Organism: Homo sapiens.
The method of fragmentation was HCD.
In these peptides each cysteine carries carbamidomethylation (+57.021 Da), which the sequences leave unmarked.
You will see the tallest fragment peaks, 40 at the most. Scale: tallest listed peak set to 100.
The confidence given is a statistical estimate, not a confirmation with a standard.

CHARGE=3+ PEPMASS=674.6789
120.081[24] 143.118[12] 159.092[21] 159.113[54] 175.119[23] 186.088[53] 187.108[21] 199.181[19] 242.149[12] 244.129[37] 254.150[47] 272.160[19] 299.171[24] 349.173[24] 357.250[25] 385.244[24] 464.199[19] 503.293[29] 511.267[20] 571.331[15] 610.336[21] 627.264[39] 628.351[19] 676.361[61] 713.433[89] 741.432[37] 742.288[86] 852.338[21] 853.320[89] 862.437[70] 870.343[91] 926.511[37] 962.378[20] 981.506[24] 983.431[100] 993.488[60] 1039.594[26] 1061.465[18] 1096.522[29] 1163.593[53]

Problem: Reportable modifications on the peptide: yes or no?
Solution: No, none to report.

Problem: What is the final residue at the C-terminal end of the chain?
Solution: The residue is lysine (K).

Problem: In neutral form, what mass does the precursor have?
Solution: 2021.015 Da = 3 × (m/z − 1.00728).

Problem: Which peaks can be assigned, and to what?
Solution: 349.173: y(3)+ +SDK; 464.199: y(4)+ +D; 627.264: y(5)+ +Y; 742.288: y(6)+ +D; 870.343: y(7)+ +Q; 983.431: y(8)+ +I; 1096.522: y(9)+ +I; 272.160: b(3)+ +LSA; 385.244: b(4)+ +I; 571.331: b(5)+ +W; 741.432: b(7)+ +AV; 926.511: b(9)+ +GQ; 1039.594: b(10)+ +I; 244.129: y(2)-H2O+; 852.338: y(7)-H2O+; 853.320: y(7)-NH3+; 254.150: b(3)-H2O+; 357.250: a(4)+; 713.433: a(7)+; 186.088: internal GQ; 242.149: internal QI; 299.171: internal GQI; 159.092: imm(W)

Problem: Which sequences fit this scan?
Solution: LSAIWAVGQIIQDYDSDK
ID confidence: near certain, 99%

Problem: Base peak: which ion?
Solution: For m/z 983.431, the assignment is y(8)+: the last 8 residues (IQDYDSDK), charge 1+.